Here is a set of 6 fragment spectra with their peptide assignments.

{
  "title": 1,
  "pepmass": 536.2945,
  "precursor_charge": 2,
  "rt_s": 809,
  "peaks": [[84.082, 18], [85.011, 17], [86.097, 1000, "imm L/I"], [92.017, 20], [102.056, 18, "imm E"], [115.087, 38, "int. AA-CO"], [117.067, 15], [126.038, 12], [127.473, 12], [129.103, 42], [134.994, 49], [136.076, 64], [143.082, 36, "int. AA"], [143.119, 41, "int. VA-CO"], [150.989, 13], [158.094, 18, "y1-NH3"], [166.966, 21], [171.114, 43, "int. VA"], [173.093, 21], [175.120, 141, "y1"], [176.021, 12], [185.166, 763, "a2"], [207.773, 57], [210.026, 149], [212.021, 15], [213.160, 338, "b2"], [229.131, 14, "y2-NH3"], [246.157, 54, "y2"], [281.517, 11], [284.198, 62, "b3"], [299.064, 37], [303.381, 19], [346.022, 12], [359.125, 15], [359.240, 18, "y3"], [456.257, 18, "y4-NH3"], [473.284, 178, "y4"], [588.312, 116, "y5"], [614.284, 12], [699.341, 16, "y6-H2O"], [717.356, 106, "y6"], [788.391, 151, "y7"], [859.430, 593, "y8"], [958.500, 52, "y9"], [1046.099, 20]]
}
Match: IVAAEDNIAR
Conf.: near certain, 99%
Modified residues: none | Formula: C45H78N14O16 | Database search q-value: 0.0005

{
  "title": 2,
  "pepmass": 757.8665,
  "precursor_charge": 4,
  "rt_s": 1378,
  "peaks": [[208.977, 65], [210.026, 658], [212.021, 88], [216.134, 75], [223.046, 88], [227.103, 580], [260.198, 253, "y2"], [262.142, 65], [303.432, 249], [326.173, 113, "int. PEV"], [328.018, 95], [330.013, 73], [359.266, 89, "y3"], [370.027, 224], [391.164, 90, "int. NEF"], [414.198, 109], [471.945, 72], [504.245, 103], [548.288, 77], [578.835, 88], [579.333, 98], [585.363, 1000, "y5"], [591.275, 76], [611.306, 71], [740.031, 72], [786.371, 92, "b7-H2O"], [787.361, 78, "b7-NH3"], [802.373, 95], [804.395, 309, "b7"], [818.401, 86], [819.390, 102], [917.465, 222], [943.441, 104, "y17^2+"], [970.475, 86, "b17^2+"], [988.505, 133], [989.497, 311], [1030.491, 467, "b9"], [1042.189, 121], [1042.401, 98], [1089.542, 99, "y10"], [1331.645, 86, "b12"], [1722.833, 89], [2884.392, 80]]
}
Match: LDGKNEFPEISTTSKYEANM[+15.9949]GDPEVLK
Conf.: very likely, 90%
Modified residues: oxidation on M20 | Formula: C131H206N32O48S | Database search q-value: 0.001

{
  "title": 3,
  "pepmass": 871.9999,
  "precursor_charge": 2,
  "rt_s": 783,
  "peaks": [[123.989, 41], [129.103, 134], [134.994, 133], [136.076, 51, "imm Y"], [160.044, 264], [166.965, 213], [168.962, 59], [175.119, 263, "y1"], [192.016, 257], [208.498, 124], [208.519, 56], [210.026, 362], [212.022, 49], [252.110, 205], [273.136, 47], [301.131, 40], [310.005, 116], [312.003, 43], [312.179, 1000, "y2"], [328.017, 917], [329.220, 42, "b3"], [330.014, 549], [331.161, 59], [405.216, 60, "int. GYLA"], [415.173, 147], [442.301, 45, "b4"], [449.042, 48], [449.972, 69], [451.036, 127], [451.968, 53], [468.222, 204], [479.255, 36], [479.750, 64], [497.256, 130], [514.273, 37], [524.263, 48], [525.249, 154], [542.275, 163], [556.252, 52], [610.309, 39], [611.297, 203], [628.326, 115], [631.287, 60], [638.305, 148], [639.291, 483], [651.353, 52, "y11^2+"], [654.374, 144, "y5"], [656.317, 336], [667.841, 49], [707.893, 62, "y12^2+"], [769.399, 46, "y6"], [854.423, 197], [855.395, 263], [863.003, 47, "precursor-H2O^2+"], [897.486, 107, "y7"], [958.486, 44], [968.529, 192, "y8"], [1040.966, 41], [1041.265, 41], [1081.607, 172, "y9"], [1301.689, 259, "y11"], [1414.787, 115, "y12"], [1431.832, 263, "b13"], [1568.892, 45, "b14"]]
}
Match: KSILGYLAKDKVDHR
Conf.: near certain, 99%
Modified residues: none | Formula: C78H131N23O22 | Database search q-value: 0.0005

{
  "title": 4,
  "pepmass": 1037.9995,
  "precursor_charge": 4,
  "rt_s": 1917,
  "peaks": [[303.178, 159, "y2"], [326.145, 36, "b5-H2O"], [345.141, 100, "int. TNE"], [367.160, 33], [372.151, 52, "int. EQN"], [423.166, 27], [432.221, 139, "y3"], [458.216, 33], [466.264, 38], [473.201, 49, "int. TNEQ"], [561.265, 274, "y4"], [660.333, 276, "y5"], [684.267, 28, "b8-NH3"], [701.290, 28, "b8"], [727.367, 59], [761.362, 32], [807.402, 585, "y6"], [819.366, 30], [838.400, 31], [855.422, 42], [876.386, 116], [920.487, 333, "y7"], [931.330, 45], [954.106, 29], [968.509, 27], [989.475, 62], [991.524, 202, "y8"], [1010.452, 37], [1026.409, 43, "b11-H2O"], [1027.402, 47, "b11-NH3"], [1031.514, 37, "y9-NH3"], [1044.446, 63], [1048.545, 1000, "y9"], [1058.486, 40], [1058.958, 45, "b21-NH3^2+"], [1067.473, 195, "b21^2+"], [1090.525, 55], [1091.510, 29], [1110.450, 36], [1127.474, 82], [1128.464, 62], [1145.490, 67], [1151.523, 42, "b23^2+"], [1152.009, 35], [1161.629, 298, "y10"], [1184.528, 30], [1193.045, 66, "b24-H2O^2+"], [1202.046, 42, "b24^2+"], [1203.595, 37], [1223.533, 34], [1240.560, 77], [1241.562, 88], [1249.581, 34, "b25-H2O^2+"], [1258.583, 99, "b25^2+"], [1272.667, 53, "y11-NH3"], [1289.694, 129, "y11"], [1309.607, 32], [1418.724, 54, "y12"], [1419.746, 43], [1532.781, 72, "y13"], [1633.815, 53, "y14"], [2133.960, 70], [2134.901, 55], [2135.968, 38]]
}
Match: AGGGTNNEDDLTLGGKEQNFDPATITNEQLGALFVEEQR
Conf.: near certain, 99%
Modified residues: none | Formula: C175H274N50O67 | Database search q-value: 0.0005

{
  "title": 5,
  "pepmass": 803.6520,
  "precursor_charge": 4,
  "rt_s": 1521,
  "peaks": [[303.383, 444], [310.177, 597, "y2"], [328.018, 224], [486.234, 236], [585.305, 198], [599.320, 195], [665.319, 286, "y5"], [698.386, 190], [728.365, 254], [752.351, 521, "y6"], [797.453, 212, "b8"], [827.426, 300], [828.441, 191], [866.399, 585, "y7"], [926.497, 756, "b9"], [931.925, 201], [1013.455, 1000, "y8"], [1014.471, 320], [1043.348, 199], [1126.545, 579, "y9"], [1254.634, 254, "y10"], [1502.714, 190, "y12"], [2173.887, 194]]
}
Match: VVGNDKALEVGNADDVLTM[+15.9949]KIFNSPEEYK
Conf.: very likely, 90%
Modified residues: oxidation on M19 | Formula: C140H223N35O49S | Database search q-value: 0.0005

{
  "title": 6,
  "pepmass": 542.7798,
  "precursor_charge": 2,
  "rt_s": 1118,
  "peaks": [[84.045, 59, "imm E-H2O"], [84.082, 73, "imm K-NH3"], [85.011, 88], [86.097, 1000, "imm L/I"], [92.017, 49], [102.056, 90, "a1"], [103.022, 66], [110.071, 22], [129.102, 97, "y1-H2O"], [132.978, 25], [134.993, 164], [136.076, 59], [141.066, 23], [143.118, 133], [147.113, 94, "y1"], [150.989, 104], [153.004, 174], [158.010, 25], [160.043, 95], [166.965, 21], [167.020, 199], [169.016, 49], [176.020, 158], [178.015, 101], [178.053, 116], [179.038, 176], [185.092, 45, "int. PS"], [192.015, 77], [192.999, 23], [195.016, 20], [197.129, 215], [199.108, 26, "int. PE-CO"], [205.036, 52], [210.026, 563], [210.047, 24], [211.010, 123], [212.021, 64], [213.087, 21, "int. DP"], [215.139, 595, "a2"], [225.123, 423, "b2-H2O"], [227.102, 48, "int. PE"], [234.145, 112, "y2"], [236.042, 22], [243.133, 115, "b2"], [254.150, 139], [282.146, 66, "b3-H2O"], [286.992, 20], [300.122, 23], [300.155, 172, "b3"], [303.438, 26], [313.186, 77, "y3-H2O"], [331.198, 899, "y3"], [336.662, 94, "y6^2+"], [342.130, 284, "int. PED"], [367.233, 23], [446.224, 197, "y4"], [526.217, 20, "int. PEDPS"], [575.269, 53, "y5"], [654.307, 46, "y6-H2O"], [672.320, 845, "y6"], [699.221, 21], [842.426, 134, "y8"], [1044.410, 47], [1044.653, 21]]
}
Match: ELGLPEDPSK
Conf.: near certain, 99%
Modified residues: none | Formula: C47H77N11O18 | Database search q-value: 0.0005

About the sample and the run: Cleavage enzyme: trypsin. The peptide ions were fragmented by HCD; the mass spectrometer was Q Exactive HF.